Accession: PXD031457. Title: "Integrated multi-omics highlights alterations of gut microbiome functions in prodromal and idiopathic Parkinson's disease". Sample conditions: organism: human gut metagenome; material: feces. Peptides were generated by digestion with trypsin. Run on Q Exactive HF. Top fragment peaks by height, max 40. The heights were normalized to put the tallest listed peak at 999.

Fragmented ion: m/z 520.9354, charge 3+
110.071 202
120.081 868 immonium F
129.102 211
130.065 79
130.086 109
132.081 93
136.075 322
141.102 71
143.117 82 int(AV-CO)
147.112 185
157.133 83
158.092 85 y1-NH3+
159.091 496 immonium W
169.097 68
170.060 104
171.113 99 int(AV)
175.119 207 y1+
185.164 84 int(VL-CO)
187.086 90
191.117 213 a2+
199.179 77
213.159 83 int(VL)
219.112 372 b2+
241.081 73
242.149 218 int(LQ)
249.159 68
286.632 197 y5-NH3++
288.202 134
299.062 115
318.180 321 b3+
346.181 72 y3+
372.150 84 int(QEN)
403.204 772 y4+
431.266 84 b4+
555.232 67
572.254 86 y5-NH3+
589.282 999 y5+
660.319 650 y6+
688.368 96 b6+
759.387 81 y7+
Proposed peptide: FAVLQENVAWGNGR (almost certain)
Mods: none
Chemical formula: C70H105N21O20
Explained intensity: 74%
Bonds covered: 10 of 13
Observed mass: 1559.784 Da
Order taken from the database: F1-A2, Q5-E6, N12-G13